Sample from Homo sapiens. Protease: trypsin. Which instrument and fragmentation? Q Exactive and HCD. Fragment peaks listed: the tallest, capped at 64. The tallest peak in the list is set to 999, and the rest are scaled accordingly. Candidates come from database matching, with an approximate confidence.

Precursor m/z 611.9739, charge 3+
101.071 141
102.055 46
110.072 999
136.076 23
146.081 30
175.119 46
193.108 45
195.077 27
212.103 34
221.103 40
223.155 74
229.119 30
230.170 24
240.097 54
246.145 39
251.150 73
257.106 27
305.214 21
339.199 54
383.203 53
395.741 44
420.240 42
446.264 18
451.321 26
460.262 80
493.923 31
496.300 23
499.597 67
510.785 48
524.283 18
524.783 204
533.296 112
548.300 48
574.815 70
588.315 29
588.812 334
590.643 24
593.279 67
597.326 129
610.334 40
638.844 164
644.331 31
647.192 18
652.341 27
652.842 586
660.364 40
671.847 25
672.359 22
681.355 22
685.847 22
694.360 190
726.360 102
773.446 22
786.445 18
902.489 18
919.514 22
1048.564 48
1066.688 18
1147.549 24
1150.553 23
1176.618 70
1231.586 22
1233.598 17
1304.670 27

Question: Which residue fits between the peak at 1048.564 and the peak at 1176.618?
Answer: The step is 128.054; glutamine (Q) has residue mass 128.059 and matches it.

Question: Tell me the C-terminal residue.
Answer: Asparagine, symbol N.

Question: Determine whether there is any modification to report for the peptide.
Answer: Yes. Reportable: a TMTpro tag on the N-terminus and oxidation on M9.

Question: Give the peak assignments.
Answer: imm(Q) at 101.07, imm(E) at 102.06, imm(H) at 110.07, internal HL-CO at 223.16, y2-NH3 at 229.12, y2 at 246.15, internal HL at 251.15, y4-NH3²⁺ at 257.11, whole tag at 305.21, b3²⁺ at 339.20, y3 at 383.20, b4²⁺ at 395.74, b5²⁺ at 460.26, b6²⁺ at 524.78, b7²⁺ at 588.81, prec-CH4SO³⁺ at 590.64, b8-NH3²⁺ at 644.33, b8²⁺ at 652.84, b3-NH3 at 660.36, b9²⁺ at 726.36, b4-NH3 at 773.45, b5-NH3 at 902.49, b5 at 919.51, b6 at 1048.56, b7 at 1176.62, b8 at 1304.67

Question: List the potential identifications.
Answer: [TMTpro]-RSELEEQQM[Oxidation]HLN (99%)

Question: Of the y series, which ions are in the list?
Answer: y2 and y3.